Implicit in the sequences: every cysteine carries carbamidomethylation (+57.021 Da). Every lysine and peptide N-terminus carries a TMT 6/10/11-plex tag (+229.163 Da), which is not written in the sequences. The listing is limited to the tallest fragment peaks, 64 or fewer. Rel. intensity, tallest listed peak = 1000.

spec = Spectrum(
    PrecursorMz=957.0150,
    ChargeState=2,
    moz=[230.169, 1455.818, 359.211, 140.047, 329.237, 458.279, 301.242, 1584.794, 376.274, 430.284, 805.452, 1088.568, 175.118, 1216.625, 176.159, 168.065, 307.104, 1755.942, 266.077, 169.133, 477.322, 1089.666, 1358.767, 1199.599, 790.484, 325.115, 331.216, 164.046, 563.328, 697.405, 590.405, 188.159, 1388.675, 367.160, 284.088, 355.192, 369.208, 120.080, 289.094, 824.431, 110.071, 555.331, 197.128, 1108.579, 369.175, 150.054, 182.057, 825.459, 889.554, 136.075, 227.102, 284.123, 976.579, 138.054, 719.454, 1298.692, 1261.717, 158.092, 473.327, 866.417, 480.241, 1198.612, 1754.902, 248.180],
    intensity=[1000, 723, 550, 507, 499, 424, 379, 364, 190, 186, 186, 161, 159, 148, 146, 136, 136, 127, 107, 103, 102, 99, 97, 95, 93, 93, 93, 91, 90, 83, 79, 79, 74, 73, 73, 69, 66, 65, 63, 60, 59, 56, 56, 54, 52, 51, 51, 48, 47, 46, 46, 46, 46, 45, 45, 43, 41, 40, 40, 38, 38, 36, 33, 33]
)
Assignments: 175.118 y1 +R, 563.328 y4 +FQI, 805.452 y6 +IE, 1088.568 y9 +PAD, 1216.625 y10 +Q, 1388.675 y12 +GD, 1584.794 y14 +PV, 329.237 b1 +V, 697.405 b5, 825.459 b6 +Q, 1108.579 b9 +PAD, 158.092 y1-NH3, 1198.612 y10-H2O, 1199.599 y10-NH3, 301.242 a1, 284.123 internal-PAD, 369.175 internal-PVGD, 120.080 Imm-F, 230.169 tag ion
Likeliest peptide: VPVGDQPADIEFQIR [0.99]
Modifications: only the fixed ones; Molecular formula: C83[13C]4H138N21[15N]O26; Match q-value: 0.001; Source protein: dynamin GTPase (NEMVEDRAFT_v1g174867, A7SVT4); Residues: 143-157; Order not shown by the fragments: P2-V3, G4-D5, P7-D9, I10-E11, F12-I14

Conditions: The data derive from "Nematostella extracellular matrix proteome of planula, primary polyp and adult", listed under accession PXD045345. The sample derives from Nematostella vectensis. The sample: material: decellularized mesoglea (extracellular matrix). Digestion enzyme: trypsin. Measured on Q Exactive.